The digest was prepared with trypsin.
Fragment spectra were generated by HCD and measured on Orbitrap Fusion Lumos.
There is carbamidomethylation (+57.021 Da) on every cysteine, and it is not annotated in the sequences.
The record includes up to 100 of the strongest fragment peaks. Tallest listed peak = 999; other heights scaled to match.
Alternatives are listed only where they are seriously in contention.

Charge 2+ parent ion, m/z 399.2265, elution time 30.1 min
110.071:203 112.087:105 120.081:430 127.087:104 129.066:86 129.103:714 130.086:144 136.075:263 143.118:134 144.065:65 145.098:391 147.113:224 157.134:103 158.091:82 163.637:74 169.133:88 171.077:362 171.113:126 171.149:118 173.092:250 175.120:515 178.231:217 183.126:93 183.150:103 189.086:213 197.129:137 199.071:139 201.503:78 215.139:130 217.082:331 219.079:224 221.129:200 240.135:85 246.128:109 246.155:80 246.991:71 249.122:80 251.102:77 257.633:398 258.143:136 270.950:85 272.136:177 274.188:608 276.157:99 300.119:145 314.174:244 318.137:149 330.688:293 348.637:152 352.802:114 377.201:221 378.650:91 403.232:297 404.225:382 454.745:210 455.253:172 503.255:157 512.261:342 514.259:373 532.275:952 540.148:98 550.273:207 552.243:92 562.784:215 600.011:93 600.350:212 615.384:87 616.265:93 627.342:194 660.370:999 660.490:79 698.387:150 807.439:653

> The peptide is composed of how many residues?
Number of residues: 7.

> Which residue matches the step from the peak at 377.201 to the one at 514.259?
A gap of 137.058 fits histidine (H), residue mass 137.059.

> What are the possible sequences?
VALHMAR (firm)

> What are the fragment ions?
y1+: 175.120
y4++: 257.633
y4+: 514.259
y5++: 314.174
y3+: 377.201
H immonium: 110.071
y5+: 627.342
y6+: 698.387
a2+: 143.118
b2+: 171.113
R-NH3 immonium: 112.087
y1-NH3+: 158.091
y2+: 246.155
y4-NH3++: 249.122
Apparently also in the isolation window: ATDTFKEEVR (3+, m/z 399.21): b2+ 173.092, y2+ 274.188, y3+ 403.232, y4+ 532.275, y5+ 660.370, y6+ 807.439